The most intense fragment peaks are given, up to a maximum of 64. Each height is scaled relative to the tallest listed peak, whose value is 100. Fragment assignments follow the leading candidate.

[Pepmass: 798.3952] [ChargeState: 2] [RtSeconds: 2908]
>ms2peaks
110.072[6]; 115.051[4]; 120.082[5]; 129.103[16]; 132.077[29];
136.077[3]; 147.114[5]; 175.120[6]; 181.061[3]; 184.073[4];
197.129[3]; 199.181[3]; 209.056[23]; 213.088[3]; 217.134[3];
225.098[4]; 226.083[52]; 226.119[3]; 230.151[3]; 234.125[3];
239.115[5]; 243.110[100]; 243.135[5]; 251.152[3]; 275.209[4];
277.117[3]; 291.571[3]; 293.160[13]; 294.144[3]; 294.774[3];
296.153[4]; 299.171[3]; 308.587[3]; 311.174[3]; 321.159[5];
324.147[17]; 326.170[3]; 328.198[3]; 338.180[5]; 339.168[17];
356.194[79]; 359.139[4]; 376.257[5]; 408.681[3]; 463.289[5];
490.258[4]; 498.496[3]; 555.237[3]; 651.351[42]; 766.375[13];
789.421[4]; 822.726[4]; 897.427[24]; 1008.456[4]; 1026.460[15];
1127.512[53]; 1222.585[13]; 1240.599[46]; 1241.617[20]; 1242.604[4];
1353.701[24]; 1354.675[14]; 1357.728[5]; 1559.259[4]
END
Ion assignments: y_1 +K at 147.114; y_2 +K at 275.209; y_3 +T at 376.257; y_4 +S at 463.289; y_6 +GM at 651.351; y_7 +D at 766.375; y_8 +M at 897.427; y_9 +E at 1026.460; y_10 +T at 1127.512; y_11 +L at 1240.599; b_2 +NQ at 243.110; b_3 +I at 356.194; y_1-H2O at 129.103; y_9-H2O at 1008.456; y_11-H2O at 1222.585; b_2-H2O at 225.098; b_2-NH3 at 226.083; b_3-H2O at 338.180; b_3-NH3 at 339.168; a_3 at 328.198; TK internal at 230.151
Peptide matches:
1) NQILTEMDGMSTKK (confidence 99%)
Mods: none
Calculated monoisotopic mass: 1594.7695 Da
Share of listed intensity explained: 65%
Cleavages seen: 11 of 13
Source protein: Transitional endoplasmic reticulum ATPase (VCP, P55072)
Precursor neutral mass: 1594.776 Da

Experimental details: Sample: Homo sapiens. Precursors were fragmented using HCD.